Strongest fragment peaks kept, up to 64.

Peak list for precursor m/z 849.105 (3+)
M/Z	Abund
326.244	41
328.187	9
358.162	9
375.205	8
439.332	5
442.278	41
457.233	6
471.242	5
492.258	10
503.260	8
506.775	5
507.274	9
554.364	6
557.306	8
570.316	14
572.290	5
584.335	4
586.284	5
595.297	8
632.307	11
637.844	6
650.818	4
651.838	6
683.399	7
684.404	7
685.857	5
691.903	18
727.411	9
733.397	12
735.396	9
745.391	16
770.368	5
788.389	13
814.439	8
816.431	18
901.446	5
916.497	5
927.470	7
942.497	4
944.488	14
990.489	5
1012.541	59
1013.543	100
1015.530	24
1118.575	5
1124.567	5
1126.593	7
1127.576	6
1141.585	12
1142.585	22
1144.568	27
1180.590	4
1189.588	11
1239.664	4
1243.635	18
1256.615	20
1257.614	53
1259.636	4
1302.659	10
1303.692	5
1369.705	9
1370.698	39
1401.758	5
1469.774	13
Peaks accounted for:
375.205  y3 +MPK
503.260  y4 +Q
632.307  y5 +E
745.391  y6 +L
816.431  y7 +A
944.488  y8 +Q
1015.530  y9 +A
1144.568  y10 +E
1243.635  y11 +V
942.497  y18(2+)
1180.590  y22(2+)
990.489  b10
1189.588  b12 +QA
595.297  b12(2+)
1302.659  b13 +L
651.838  b13(2+)
927.470  y8-17
586.284  b12-18(2+)
Candidate peptides:
#1 GKYPDTASGLQALVEAQALEQMPK 0.99
Calculated mass: 2544.2894 Da
Backbone bonds with an ion: 13 of 23
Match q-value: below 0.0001
Precursor neutral mass: 2544.293 Da
Residues the ladder does not order: G1-K2, Y3-T6, A7-L10, Q11-A12, M22-K24
Apparently also in the isolation window: LLVLDEPTSGLDPLGR (2+, m/z 847.97): b3 326.244, y4 442.278, y5 557.306, b6 683.399, y7 727.411, y8 814.439, y10 1012.541, y11 1141.585, y12 1256.615

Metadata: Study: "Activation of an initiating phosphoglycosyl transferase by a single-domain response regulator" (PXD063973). Taxonomy: Myxococcus xanthus DK 1622. Digestion: trypsin. MS instrument: Orbitrap Exploris 480 | fragmentation: HCD.